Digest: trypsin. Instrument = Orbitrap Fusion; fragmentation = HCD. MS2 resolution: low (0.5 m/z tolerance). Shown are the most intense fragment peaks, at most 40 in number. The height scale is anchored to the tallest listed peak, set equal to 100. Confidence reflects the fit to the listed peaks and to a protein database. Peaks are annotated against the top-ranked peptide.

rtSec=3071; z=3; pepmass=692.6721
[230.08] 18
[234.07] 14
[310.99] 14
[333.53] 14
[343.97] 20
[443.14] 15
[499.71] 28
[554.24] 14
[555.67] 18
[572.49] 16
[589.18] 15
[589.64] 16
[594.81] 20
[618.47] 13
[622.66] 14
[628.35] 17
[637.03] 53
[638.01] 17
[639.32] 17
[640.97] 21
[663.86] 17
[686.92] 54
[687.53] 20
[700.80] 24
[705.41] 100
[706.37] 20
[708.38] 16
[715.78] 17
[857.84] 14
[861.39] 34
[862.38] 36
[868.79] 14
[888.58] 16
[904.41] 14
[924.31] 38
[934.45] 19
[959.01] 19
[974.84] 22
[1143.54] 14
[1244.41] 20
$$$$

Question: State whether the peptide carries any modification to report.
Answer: No reportable modification.

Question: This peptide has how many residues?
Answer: Peptide length = 19 residues.

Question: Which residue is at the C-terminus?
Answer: K, lysine.

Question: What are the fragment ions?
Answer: y(2) 234.07; y(6) 705.41; y(8) 861.39; y(9)++ 499.71; y(9)+++ 333.53; y(16)++ 888.58; y(17)++ 924.31; y(18)++ 974.84; b(2) 230.08; b(12)++ 637.03; b(16)++ 857.84; b(16)+++ 572.49; y(6) isotope 706.37

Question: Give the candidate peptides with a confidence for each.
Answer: KTAGIDDDDFHGVPVFQSK [high]

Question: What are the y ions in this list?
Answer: y2, y6, y8, y9, y16, y17 and y18.

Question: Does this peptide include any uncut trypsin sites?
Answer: No cut occurred after K1, so the count is 1.

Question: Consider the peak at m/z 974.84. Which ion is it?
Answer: m/z 974.84 is assigned as y(18)++, that is, the last 18 residues (TAGIDDDDFHGVPVFQSK), charge 2+.

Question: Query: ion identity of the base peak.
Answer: The ion y(6) accounts for m/z 705.41: the last 6 residues (PVFQSK), charge 1+.